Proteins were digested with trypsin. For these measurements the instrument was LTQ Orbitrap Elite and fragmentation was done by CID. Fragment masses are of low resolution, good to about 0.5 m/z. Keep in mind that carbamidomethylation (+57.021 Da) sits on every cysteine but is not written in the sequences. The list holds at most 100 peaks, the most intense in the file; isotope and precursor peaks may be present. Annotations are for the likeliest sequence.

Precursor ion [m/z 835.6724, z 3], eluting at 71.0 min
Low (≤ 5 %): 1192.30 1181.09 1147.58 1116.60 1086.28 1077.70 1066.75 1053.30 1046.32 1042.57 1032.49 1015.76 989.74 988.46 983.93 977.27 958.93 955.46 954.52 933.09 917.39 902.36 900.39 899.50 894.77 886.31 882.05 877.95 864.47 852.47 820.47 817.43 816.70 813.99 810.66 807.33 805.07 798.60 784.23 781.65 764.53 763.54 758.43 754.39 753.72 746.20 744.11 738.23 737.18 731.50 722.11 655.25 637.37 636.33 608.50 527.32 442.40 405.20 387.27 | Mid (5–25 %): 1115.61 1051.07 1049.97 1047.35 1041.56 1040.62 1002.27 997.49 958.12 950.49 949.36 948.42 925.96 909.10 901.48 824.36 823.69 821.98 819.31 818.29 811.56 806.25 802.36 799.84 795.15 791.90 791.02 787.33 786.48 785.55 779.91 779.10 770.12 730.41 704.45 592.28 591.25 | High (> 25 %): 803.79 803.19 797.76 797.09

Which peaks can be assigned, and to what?
y3 (405.20), y4 (591.25), y7 (948.42), b4 (527.32), b5 (655.25), b6 (802.36), b8 (1032.49), b16^2 (958.12), y14-H3PO4^2 (803.79), b13-H3PO4^2 (730.41), b16-H3PO4^2 (909.10), y13^2 or b14-H3PO4^2 (795.15), precursor-H3PO4^3 (803.19), y4 iso1 (592.28), y7 iso1 (949.36)

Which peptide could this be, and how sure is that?
#1 ERIQQFDDGGS(+79.97)DEEDIWEEK - 0.99

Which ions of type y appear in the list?
y3, y4 and y7.